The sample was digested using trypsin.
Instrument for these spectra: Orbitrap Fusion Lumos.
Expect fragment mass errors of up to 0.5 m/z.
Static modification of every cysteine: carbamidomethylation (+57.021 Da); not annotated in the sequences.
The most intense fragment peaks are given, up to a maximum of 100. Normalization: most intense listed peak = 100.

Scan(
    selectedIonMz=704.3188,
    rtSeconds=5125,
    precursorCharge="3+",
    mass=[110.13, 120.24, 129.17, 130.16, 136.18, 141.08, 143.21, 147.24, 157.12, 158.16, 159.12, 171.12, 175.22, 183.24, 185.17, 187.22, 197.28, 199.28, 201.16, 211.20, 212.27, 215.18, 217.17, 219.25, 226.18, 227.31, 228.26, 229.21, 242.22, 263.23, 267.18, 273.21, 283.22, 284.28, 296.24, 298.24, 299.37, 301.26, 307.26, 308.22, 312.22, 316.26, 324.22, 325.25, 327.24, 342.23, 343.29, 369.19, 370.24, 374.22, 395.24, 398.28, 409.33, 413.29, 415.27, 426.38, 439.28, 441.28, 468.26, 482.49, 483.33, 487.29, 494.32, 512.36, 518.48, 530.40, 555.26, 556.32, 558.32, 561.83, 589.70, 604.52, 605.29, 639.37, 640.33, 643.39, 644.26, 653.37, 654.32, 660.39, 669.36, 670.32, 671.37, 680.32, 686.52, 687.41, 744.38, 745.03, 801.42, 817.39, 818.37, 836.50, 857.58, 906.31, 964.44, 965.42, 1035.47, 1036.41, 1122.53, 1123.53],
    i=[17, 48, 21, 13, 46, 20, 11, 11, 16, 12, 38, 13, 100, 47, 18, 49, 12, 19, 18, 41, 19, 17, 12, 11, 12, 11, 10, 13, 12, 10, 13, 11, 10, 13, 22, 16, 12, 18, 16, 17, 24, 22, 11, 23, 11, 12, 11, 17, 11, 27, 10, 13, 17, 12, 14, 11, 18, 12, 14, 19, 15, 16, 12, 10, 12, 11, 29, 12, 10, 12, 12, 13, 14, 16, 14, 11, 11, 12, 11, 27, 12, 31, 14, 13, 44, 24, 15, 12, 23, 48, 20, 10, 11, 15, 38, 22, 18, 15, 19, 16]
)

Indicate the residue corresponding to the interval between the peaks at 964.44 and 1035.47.
The gap comes to 71.03. The residue that fits is alanine (A), residue mass 71.04.

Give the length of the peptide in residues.
It has 18 residues.

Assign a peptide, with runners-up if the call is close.
GENPLIDSYSAFFDNEHR
Certainty: 0.99
Alternative assignments: -

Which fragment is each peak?
175.22 y1 | 312.22 y2 | 441.28 y3 | 555.26 y4 | 670.32 y5 | 817.39 y6 | 964.44 y7 | 1035.47 y8 | 1122.53 y9 | 561.83 y9 2+ | 643.39 y10 2+ | 686.52 y11 2+ | 744.38 y12 2+ | 857.58 y14 2+ | 187.22 b2 | 398.28 b4 | 159.12 a2 | 110.13 Imm-H | 120.24 Imm-F | 136.18 Imm-Y | 556.32 y4 isotope | 671.37 y5 isotope | 818.37 y6 isotope | 965.42 y7 isotope | 1036.41 y8 isotope | 1123.53 y9 isotope

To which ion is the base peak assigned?
The peak at m/z 175.22 is y1: the last residue (R), charge 1+.